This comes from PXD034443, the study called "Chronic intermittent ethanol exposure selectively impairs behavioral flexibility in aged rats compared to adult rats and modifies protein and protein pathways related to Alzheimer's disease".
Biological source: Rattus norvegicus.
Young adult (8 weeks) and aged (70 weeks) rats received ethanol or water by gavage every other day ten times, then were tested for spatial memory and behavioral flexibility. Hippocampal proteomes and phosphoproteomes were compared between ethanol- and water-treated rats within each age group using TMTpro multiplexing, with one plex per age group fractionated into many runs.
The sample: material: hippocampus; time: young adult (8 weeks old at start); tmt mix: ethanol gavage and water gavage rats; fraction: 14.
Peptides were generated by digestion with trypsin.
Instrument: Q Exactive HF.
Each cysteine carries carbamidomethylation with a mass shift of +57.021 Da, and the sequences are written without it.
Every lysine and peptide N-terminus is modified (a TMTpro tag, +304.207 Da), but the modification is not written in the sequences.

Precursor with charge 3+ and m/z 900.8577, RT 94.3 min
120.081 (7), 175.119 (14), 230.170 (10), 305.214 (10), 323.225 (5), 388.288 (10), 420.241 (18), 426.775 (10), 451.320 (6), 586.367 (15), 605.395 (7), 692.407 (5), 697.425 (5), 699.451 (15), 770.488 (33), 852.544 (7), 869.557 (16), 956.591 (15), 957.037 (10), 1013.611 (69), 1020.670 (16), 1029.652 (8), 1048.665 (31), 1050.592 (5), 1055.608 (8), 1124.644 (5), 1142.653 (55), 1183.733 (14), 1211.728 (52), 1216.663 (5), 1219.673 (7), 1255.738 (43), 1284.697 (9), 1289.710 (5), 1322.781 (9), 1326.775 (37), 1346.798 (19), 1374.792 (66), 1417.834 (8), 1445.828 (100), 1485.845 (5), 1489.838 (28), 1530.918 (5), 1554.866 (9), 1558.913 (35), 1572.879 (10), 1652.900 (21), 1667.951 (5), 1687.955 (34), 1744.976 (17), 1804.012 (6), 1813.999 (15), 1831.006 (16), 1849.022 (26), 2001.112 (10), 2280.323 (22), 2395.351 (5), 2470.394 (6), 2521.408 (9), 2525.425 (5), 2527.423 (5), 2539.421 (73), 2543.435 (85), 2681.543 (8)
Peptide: DKPVYYALEGSVAIAGAVIR, very strong
Modified residues: only the fixed ones
Chemical formula: C112[13C]14H204N26[15N]4O34
Error: +0.2 ppm
Explained intensity: 71%
Bonds covered: 14 of 19
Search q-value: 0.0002
Source protein: Glycerol kinase (Gk, Q63060)
Organism: Rattus norvegicus
Assignments: 175.119 y1 | 305.214 intact tag | 420.241 b1 | 426.775 b2^2 | 586.367 y6 | 699.451 y7 | 770.488 y8 | 852.544 b2 | 869.557 y9 | 956.591 y10 | 957.037 b12-18^2 | 1013.611 y11 | 1020.670 a4 | 1048.665 b4 | 1124.644 y12-18 | 1142.653 y12 | 1183.733 a5 | 1211.728 b5 | 1255.738 y13 | 1326.775 y14 | 1346.798 a6 | 1374.792 b6 | 1417.834 a7 | 1445.828 b7 | 1489.838 y15 | 1530.918 a8 | 1558.913 b8 | 1652.900 y16 | 1687.955 b9 | 1744.976 b10 | 1813.999 b11-18 | 1831.006 y18-18 | 1849.022 y18 | 2395.351 b18-18